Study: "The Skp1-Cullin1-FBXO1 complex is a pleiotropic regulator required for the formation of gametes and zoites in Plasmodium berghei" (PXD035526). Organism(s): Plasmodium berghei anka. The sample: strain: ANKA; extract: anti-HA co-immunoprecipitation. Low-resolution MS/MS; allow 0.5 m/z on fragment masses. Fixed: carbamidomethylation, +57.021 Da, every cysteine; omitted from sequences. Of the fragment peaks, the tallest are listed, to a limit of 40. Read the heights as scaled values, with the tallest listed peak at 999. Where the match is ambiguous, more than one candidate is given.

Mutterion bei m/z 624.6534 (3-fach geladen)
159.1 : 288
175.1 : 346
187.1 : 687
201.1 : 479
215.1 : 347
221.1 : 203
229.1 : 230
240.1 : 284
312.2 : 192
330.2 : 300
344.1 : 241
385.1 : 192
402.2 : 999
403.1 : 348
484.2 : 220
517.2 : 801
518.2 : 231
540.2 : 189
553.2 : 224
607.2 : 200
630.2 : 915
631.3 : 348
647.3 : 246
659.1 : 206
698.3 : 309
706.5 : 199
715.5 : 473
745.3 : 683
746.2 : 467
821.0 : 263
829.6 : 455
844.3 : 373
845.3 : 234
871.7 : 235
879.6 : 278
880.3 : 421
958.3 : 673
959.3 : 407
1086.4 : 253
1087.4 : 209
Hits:
  ITDINNDKNVDLN(deam)NIR | very likely, 90%
  ITDINNDKNVDLNN(deam)IR | long shot, 5%
Positional isomers that this scan does not fully resolve.
Modifications: deamidation on N13; Elemental formula: C77H130N24O30; Precursor error: -0.1 ppm; Residues the ladder does not order: N5-D7, N14-I15
Fragment matches (best match):
159.1 : 288 [?]
175.1 : 346 [y1]
187.1 : 687 [a2]
201.1 : 479 [?]
215.1 : 347 [b2]
221.1 : 203 [?]
229.1 : 230 [?]
240.1 : 284 [?]
312.2 : 192 [?]
330.2 : 300 [b3]
344.1 : 241 [?]
385.1 : 192 [?]
402.2 : 999 [y3]
403.1 : 348 [y3 iso1]
484.2 : 220 [?]
517.2 : 801 [y4]
518.2 : 231 [y4 iso1]
540.2 : 189 [b5-NH3]
553.2 : 224 [y14+++]
607.2 : 200 [?]
630.2 : 915 [y5]
631.3 : 348 [y5 iso1]
647.3 : 246 [?]
659.1 : 206 [?]
698.3 : 309 [?]
706.5 : 199 [y12-H2O++]
715.5 : 473 [y12++]
745.3 : 683 [y6]
746.2 : 467 [?]
821.0 : 263 [?]
829.6 : 455 [y14++]
844.3 : 373 [y7]
845.3 : 234 [y7 iso1]
871.7 : 235 [?]
879.6 : 278 [?]
880.3 : 421 [y15++]
958.3 : 673 [y8]
959.3 : 407 [y8 iso1]
1086.4 : 253 [y9]
1087.4 : 209 [y9 iso1]